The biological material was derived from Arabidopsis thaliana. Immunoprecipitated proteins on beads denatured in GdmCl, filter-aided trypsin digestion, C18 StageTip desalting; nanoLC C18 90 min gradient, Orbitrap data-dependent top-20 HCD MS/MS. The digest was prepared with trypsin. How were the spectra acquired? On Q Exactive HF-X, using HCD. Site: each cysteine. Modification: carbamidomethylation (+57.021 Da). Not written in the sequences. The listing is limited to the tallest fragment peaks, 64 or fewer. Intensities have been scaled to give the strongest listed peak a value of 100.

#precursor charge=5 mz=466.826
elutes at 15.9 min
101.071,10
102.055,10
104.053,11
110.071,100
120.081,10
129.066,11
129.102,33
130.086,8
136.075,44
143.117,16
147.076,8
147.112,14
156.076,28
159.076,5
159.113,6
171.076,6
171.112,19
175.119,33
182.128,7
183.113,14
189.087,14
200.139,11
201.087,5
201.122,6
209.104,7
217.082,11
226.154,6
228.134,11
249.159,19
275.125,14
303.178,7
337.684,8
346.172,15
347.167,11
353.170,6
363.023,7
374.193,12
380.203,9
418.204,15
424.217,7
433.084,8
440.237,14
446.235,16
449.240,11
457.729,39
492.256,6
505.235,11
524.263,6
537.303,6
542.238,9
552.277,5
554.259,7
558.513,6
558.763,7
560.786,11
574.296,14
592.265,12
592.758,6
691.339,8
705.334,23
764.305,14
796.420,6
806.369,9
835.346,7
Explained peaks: 110.071 immonium H, 136.075 immonium Y, 175.119 y_1, 346.172 y_6^2, 440.237 y_3, 102.055 immonium E, 101.071 immonium Q, 806.369 y_7, 542.238 y_10^2, 691.339 y_6, 303.178 y_2, 592.758 y_11^2, 796.420 b_8, 159.113 a_2
Peptide call: VSETGPKPVHNTGGYN[Deamidated]GGHHQR, probability 90%
Formula: C98H148N34O33 | Monoisotopic mass: 2329.0948 Da | Matched intensity: 32% | Bond coverage: 8 of 21 | Precursor neutral mass: 2329.094 Da